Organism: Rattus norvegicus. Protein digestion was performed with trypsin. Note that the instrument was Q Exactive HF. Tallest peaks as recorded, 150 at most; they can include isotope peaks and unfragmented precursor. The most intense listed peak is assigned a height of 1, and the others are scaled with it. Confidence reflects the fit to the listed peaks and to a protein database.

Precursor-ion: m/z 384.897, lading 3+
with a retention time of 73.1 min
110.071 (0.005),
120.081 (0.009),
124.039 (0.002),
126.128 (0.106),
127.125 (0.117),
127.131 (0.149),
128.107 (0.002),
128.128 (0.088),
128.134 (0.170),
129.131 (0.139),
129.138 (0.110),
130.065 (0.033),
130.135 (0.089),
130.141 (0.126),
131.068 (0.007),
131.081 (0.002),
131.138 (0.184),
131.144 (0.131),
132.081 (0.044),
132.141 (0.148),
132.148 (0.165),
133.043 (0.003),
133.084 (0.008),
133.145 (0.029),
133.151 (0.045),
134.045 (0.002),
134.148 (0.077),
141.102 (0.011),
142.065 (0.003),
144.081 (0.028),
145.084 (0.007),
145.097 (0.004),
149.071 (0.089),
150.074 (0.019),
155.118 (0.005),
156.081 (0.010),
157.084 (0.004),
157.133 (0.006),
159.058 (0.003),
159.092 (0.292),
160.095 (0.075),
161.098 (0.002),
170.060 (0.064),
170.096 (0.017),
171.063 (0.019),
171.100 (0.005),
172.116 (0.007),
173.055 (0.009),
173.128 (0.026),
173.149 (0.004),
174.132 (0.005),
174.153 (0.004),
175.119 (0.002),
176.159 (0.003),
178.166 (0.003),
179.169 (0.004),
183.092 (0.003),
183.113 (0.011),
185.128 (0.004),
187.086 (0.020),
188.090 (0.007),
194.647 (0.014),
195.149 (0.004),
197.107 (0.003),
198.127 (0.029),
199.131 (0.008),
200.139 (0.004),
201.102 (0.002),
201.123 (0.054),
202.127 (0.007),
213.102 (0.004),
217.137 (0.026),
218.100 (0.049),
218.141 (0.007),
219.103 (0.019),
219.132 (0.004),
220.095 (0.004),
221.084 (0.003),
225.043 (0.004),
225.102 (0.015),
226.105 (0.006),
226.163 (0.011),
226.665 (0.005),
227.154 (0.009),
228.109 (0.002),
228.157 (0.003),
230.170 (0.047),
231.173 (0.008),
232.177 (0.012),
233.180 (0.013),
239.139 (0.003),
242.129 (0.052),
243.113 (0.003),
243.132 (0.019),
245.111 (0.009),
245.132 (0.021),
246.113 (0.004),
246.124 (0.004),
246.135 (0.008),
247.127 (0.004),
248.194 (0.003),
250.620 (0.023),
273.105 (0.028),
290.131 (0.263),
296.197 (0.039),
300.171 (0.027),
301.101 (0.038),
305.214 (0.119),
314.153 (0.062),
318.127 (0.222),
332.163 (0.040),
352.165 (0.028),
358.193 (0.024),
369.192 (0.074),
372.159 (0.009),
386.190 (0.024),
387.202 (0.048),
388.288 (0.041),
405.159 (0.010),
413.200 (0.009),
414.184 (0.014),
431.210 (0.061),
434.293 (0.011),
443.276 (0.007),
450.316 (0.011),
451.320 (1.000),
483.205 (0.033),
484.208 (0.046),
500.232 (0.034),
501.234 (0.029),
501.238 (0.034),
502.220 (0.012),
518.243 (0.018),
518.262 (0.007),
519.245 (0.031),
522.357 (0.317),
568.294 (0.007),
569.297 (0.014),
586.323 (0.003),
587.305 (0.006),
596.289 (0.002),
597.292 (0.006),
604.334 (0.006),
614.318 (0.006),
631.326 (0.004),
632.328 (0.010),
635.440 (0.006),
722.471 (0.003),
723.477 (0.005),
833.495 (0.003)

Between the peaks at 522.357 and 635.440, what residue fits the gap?
Spacing 113.083 -> leucine or isoleucine (L/I), residue mass 113.084.

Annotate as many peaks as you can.
m/z 451.320: y1
m/z 226.163: y1 2+
m/z 522.357: y2
m/z 635.440: y3
m/z 722.471: y4
m/z 318.127: b2
m/z 431.210: b3
m/z 518.243: b4
m/z 631.326: b5
m/z 434.293: y1-NH3
m/z 413.200: b3-H2O
m/z 500.232: b4-H2O
m/z 290.131: a2
m/z 157.133: internal LA-CO
m/z 173.128: internal LS-CO
m/z 183.113: internal LS-H2O
m/z 185.128: internal LA
m/z 201.123: internal LS
m/z 217.137: internal ML-CO
m/z 245.132: internal ML
m/z 314.153: internal MLS-H2O
m/z 332.163: internal MLS
m/z 159.092: imm. W
m/z 305.214: whole tag
m/z 126.128: reporter ion
m/z 127.125: reporter ion
m/z 127.131: reporter ion
m/z 128.128: reporter ion
m/z 128.134: reporter ion
m/z 129.131: reporter ion
m/z 129.138: reporter ion
m/z 130.135: reporter ion
m/z 130.141: reporter ion
m/z 131.138: reporter ion
m/z 131.144: reporter ion
m/z 132.141: reporter ion
m/z 132.148: reporter ion
m/z 133.145: reporter ion
m/z 133.151: reporter ion
m/z 134.148: reporter ion
m/z 160.095: imm. W isotope
m/z 161.098: imm. W 2nd isotope
m/z 174.132: internal LS-CO isotope
m/z 202.127: internal LS isotope
m/z 218.141: internal ML-CO isotope
m/z 226.665: y1 2+ isotope
m/z 246.135: internal ML isotope

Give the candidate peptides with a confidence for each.
  WMLSLAK[+304.2071] (confidence 0.98)

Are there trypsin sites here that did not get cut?
No missed cleavages.